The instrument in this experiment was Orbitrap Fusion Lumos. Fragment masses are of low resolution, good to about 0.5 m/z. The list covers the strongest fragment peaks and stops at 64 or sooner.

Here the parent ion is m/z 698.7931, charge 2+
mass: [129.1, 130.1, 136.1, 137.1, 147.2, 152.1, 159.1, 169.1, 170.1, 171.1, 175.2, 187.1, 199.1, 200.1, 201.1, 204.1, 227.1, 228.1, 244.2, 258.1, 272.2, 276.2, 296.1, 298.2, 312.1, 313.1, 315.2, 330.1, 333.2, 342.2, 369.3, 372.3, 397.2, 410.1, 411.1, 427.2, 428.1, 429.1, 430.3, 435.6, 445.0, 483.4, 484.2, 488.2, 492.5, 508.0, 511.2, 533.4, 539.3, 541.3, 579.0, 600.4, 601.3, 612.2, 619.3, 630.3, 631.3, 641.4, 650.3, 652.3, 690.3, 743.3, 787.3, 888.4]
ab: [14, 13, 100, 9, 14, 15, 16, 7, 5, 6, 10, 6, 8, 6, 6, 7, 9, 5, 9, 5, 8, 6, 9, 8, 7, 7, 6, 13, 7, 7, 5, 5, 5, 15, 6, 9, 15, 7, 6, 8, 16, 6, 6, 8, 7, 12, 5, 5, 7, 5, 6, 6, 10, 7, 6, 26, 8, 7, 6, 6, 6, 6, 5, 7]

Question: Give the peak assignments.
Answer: 147.2 is y1, 204.1 is y2, 333.2 is y3, 533.4 is y5, 630.3 is y6, 743.3 is y7, 244.2 is b2, 129.1 is y1-H2O, 187.1 is y2-NH3, 315.2 is y3-H2O, 427.2 is b4-H3PO4, 508.0 is b4-NH3, 631.3 is y6 isotope

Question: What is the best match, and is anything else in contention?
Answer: WGS(ph)NELPAEEGK
Est. probability: 0.99

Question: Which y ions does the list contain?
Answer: y1, y2, y3, y5, y6 and y7.

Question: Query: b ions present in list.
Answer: b2.

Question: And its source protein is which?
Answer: Sarcoplasmic/endoplasmic reticulum calcium ATPase 2 (Atp2a2, O55143), residues 36 to 47.

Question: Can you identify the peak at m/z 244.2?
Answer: Assignment for m/z 244.2: b2, i.e. the first 2 residues (WG), charge 1+.